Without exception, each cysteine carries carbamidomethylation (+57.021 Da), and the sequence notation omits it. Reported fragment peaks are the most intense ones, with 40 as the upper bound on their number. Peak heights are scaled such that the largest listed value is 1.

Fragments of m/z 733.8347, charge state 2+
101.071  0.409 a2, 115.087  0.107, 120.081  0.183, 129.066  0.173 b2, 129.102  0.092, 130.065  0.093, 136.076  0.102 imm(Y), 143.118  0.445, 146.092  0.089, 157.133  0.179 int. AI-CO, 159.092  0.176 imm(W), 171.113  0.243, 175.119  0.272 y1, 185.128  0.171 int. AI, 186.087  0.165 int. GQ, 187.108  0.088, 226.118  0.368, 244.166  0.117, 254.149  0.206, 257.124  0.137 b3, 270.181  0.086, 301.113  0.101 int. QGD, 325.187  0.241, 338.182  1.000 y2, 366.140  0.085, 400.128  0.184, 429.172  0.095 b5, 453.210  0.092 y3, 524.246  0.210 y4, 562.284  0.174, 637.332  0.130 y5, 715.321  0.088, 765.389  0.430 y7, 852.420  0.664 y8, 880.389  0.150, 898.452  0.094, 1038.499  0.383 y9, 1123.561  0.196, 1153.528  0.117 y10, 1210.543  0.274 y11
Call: AGQGDWSGAIADYR
Confidence in the match: very high
Calculated mass: 1465.6586 Da
Share of listed intensity explained: 61%
Cleavages seen: 11 of 13
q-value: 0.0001
Observed mass: 1465.655 Da

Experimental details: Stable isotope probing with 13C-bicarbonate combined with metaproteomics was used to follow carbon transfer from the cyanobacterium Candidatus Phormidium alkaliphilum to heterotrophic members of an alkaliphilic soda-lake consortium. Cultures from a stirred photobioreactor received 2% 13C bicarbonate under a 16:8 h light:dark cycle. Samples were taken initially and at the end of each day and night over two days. Conditions of this sample: organism: cyanobacterial consortium (Candidatus Phormidium alkaliphilum with heterotrophic bacteria); material: cell pellet; treatment: 13C-bicarbonate (2% 13C); setting: stirred photobioreactor, 16:8 h light:dark. Proteins were proteolysed with trypsin. MS instrument: Q Exactive | fragmentation: HCD.